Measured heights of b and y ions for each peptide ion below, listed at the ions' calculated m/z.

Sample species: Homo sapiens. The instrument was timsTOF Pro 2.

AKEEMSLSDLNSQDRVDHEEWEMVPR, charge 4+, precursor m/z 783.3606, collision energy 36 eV
329.182 : 445 b3
458.225 : 420 b4
502.281 : 999 y4
631.323 : 407 y5
664.290 : 348 y10++
789.381 : 277 b7
849.389 : 655 y13++
902.431 : 588 b16++
913.418 : 470 y14++
946.445 : 416 y7
1171.527 : 646 y19++
1271.585 : 529 y21++

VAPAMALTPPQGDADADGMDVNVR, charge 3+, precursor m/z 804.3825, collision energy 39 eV
268.166 : 455 b3
339.203 : 624 b4
487.299 : 508 y4
541.280 : 843 b6
546.243 : 602 y10++
602.326 : 731 y5
654.364 : 508 b7
733.366 : 647 y6
755.412 : 593 b8
780.341 : 839 y15++
790.388 : 558 y7
828.868 : 901 y16++
852.465 : 147 b9
879.392 : 879 y17++
905.415 : 999 y8
949.518 : 299 b10
976.452 : 366 y9
1072.491 : 89 y21++
1091.479 : 584 y10
1121.017 : 633 y22++
1162.516 : 317 y11
1334.564 : 486 y13

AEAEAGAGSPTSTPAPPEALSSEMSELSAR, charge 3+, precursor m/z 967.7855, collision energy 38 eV
246.156 : 949 y2
333.188 : 787 y3
401.167 : 949 b4
446.272 : 843 y4
472.204 : 843 b5
529.225 : 468 b6
600.262 : 837 b7
605.293 : 712 y11++
657.284 : 662 b8
662.347 : 762 y6
744.316 : 687 b9
793.387 : 918 y7
802.385 : 868 y15++
886.430 : 999 y17++
922.430 : 731 y8
936.954 : 543 y18++
942.416 : 549 b11
980.470 : 162 y19++
1009.462 : 656 y9
1029.448 : 631 b12
1030.994 : 331 y20++
1079.520 : 756 y21++
1096.494 : 562 y10
1130.496 : 737 b13
1151.547 : 306 y23++
1209.578 : 206 y11
1215.576 : 887 y25++
1280.615 : 356 y12
1298.586 : 580 b15
1506.710 : 580 y14
1692.771 : 562 b19